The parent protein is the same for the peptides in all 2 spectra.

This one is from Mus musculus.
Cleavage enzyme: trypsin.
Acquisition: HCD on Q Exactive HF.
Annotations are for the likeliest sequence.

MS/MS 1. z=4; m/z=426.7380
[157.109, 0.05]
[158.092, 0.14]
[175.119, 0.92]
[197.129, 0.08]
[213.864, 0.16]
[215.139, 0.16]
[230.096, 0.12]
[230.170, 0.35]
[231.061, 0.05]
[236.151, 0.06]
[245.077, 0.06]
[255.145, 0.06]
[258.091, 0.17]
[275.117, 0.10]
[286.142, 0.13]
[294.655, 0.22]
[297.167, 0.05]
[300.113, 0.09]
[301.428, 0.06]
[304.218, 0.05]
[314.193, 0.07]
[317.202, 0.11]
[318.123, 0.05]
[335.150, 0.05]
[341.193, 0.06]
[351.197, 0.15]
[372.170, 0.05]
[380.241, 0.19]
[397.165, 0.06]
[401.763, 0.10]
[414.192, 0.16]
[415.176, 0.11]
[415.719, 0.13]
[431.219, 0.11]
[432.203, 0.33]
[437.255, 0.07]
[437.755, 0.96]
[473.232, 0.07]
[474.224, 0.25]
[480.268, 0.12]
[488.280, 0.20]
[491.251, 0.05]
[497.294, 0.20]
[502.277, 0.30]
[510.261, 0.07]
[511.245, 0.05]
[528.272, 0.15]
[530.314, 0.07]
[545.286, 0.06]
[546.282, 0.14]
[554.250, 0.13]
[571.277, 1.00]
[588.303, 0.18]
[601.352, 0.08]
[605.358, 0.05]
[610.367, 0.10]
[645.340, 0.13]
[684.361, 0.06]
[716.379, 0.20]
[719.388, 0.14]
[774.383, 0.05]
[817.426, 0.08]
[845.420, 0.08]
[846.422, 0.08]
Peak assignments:
y1-H2O: 157.109
y1-NH3: 158.092
y1: 175.119
int(PC(cam)-CO): 230.096
cleaved tag: 230.170
int(DD): 231.061
int(DE): 245.077
int(PC(cam)): 258.091
y4-NH3^2: 286.142
y4^2: 294.655
y2-NH3: 314.193
y5^2: 351.197
b3^2: 380.241
int(PC(cam)R): 414.192
y6^2: 415.719
b4^2: 437.755
y7^2: 473.232
y3-NH3: 474.224
y3: 491.251
b5^2: 502.277
y4-NH3: 571.277
y4: 588.303
y5-NH3: 684.361
Peptide call: (tmt)-GK(tmt)DDEIPC(cam)RR
Posterior probability: 0.99
Other possibilities: none

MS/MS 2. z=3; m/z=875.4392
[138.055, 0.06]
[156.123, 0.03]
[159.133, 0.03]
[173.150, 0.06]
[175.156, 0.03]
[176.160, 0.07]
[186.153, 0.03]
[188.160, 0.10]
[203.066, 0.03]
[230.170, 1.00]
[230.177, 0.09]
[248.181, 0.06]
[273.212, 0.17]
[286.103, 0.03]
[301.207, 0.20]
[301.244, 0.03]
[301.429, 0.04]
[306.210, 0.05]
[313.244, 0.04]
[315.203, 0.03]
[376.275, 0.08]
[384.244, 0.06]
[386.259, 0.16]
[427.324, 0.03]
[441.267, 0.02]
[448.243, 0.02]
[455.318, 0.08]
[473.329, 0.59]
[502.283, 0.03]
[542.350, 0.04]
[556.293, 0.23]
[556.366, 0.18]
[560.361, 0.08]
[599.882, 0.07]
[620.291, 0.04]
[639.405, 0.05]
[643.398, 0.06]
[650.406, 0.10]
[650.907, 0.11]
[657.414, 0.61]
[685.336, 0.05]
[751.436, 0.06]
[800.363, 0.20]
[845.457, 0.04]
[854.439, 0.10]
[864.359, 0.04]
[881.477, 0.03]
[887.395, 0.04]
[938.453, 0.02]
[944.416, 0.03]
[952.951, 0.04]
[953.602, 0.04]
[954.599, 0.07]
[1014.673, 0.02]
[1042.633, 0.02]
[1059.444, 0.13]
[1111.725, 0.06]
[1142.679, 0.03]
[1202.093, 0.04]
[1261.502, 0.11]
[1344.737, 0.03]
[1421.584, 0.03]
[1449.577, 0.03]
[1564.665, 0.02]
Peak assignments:
cleaved tag: 230.170
a1: 273.212
b1: 301.207
y1: 376.275
b2-CH4SO: 384.244
b3-CH4SO: 441.267
b2: 448.243
y2-H2O: 455.318
y2: 473.329
y3-H2O: 542.350
b4-CH4SO: 556.293
y6^2: 556.366
y3: 560.361
y7^2: 599.882
b4: 620.291
y4-H2O: 639.405
int(TSPK(tmt)): 643.398
y8^2: 650.406
y8^2 M+1: 650.907
y4: 657.414
b5-CH4SO: 685.336
y10^2: 751.436
b6-CH4SO: 800.363
b6: 864.359
b7-CH4SO: 887.395
b8-CH4SO: 944.416
y5: 1014.673
b9-CH4SO: 1059.444
y6: 1111.725
b11-CH4SO: 1261.502
b13-CH4SO: 1449.577
Peptide call: (tmt)-AM(ox)GDEDSGDSDTSPK(tmt)PSPK(tmt)
Posterior probability: 0.99
Other possibilities: none

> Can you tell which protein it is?
Disks large-associated protein 1 (Dlgap1, Q9D415).

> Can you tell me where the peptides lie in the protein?
GKDDEIPCRR (338-347), AMGDEDSGDSDTSPKPSPK (356-374).

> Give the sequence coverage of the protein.
The coverage comes to 29 of 992 residues, or 3%.